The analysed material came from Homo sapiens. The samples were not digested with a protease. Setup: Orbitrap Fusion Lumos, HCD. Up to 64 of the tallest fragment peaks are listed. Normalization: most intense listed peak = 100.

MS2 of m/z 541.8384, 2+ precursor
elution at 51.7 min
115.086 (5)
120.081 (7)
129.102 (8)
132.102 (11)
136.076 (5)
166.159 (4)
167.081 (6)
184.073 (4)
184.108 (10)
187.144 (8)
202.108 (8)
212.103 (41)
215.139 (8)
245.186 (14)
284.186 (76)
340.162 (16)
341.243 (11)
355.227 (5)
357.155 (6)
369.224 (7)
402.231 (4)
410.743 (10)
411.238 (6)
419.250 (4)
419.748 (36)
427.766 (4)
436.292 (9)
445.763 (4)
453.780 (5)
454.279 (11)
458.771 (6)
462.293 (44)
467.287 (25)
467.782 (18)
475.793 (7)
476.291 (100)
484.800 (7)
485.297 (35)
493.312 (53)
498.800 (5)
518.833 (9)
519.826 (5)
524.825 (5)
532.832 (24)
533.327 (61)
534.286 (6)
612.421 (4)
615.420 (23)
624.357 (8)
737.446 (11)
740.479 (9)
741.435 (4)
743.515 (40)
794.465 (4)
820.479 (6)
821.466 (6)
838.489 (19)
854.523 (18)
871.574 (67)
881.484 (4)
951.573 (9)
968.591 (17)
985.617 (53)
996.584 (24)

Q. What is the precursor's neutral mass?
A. The value is 1081.662 Da, the product of (m/z − 1.00728) and 2.

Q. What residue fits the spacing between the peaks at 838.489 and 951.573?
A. The separation is 113.084, consistent with leucine or isoleucine (L/I) at residue mass 113.084.

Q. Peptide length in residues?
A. Its length is 9 residues.

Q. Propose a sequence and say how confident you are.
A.
1) PNQKRLTLL, 99%

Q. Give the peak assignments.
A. y1 at 132.102, a2 at 184.108, internal LT-CO at 187.144, b2 at 212.103, internal LT at 215.139, y2 at 245.186, b3 at 340.162, b6^2 at 369.224, b7-H2O^2 at 410.743, b7-NH3^2 at 411.238, b7^2 at 419.748, y7^2 at 436.292, b8-H2O^2 at 467.287, b8-NH3^2 at 467.782, b8^2 at 476.291, y8-NH3^2 at 484.800, y8^2 at 493.312, precursor-H2O^2 at 532.832, precursor-NH3^2 at 533.327, y5 at 615.420, b5 at 624.357, b6 at 737.446, y6 at 743.515, b7-H2O at 820.479, b7-NH3 at 821.466, b7 at 838.489, y7 at 871.574, b8 at 951.573, y8-NH3 at 968.591, y8 at 985.617

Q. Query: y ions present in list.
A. y1, y2, y5, y6, y7 and y8.

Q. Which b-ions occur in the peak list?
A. b2, b3, b5, b6, b7 and b8.

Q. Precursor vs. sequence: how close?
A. The deviation from the calculated m/z of 541.8377 is +1.4 ppm.